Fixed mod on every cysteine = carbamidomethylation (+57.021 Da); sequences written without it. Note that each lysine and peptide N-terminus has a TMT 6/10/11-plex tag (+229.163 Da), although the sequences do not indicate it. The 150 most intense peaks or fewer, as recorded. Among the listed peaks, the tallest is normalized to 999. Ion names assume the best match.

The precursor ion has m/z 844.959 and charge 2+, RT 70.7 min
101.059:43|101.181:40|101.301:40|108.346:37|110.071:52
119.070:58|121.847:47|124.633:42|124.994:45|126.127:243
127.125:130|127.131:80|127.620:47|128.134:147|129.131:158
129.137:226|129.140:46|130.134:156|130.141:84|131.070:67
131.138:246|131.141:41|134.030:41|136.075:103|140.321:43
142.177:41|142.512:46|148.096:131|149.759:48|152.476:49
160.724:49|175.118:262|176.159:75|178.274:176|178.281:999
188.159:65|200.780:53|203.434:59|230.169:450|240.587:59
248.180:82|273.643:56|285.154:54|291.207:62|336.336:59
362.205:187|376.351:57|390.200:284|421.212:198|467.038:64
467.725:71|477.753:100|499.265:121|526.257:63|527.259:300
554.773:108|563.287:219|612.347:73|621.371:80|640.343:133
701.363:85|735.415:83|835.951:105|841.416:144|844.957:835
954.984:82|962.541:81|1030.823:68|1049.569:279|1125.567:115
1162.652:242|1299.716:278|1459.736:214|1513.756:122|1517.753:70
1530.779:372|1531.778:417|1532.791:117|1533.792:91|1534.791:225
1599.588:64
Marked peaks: y1 175.118; y5 621.371; y6 735.415; y8 962.541; y9 1049.569; y10 1162.652; y11 1299.716; b1 390.200; b2 527.259; b3 640.343; b5 841.416; b6 2+ 477.753; b8 1125.567; b8 2+ 563.287; b10 2+ 701.363; b7-NH3 2+ 526.257; b8-NH3 2+ 554.773; a1 362.205; a2 499.265; a3 612.347; parent-H2O 2+ 835.951; parent 2+ 844.957; internal LNG 285.154; immonium H 110.071; immonium Y 136.075; cleaved tag 230.169; reporter 126.127; reporter 127.125; reporter 127.131; reporter 128.134; reporter 129.131; reporter 129.137; reporter 129.140; reporter 130.134; reporter 130.141; reporter 131.138; reporter 131.141
Putative peptide: CHLSNLNGLYLR
Confidence in the match: 0.99
Lower-ranked matches: none close
Elemental formula: C71[13C]4H122N21[15N]O20S; Theoretical neutral mass: 1687.9031 Da; Matched intensity: 57%; Cleavages seen: 10 of 11; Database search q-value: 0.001

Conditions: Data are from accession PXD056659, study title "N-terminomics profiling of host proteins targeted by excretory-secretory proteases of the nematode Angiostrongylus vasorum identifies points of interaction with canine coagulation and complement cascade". Organisms in this study: Canis lupus familiaris and Angiostrongylus vasorum. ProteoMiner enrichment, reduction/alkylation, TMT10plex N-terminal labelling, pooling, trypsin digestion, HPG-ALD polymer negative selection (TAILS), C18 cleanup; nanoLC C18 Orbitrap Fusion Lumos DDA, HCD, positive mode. The sample was digested using trypsin. The measurements used Orbitrap Fusion Lumos as the mass spectrometer and HCD for fragmentation.